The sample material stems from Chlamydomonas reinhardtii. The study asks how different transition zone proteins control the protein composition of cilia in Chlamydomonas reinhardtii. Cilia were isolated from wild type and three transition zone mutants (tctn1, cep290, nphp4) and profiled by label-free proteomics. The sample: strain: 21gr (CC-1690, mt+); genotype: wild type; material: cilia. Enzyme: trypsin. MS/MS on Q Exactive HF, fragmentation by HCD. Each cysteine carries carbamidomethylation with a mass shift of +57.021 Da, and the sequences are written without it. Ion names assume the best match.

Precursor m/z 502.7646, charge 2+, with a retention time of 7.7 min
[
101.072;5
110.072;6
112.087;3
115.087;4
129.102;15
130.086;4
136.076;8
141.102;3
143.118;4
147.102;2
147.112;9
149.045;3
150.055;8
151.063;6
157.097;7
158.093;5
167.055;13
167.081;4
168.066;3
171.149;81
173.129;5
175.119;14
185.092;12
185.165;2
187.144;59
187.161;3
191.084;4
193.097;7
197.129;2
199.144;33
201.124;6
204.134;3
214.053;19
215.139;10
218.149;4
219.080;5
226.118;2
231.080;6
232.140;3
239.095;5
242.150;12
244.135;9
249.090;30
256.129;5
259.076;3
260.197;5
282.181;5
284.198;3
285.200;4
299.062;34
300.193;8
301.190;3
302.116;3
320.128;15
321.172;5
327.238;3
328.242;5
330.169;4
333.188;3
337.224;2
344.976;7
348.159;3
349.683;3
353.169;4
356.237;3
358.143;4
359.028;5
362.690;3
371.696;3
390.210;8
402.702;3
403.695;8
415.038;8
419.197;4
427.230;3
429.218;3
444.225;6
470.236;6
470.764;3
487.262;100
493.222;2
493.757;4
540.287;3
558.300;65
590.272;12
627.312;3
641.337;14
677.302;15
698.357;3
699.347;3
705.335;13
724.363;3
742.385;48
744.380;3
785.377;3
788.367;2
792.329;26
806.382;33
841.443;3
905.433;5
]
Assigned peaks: y1 +R at 175.12; y2 +G at 232.14; y3 +T at 333.19; y4 +G at 390.21; y5 +P at 487.26; y5 2+ at 244.14; y6 +A at 558.30; y7 +M[+15.9949] at 705.34; y7 2+ at 353.17; y8 +T at 806.38; y8 2+ at 403.70; b2 +VV at 199.14; b3 +T at 300.19; y1-NH3 at 158.09; y5-NH3 at 470.24; y6-H2O at 540.29; y7-CH4SO at 641.34; y7-CH4SO 2+ at 321.17; y8-CH4SO at 742.39; y8-H2O at 788.37; y8-CH4SO 2+ at 371.70; y9-H2O 2+ at 444.23; b3-H2O at 282.18; b4-H2O at 429.22; a2 at 171.15; p-CH4SO 2+ at 470.76; p-H2O 2+ at 493.76; int. VT-CO at 173.13; int. M[+15.9949]A-CO at 191.08; int. VT at 201.12; int. M[+15.9949]A at 219.08; int. APG at 226.12; int. TM[+15.9949]-H2O at 231.08; int. TM[+15.9949] at 249.09; int. PGT at 256.13; int. TM[+15.9949]A-H2O at 302.12; int. TM[+15.9949]A at 320.13; int. VTM[+15.9949] at 348.16; int. VTM[+15.9949]A at 419.20; imm(R-NH3) at 112.09
Top hit: VVTM[+15.9949]APGTGR (prob. 99%)
Modifications: oxidation on M4 | Chemical formula: C41H73N13O14S | Theoretical neutral mass: 1003.5121 Da | Precursor error: +2.6 ppm | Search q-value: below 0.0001 | Neutral mass: 1003.515 Da | Order taken from the database: none
Probably co-isolated: TLDSPCSAR (2+, m/z 503.74): b2 at 215.14; b3 at 330.17; y4 at 493.22; y5 at 590.27; y6 at 677.30; y7 at 792.33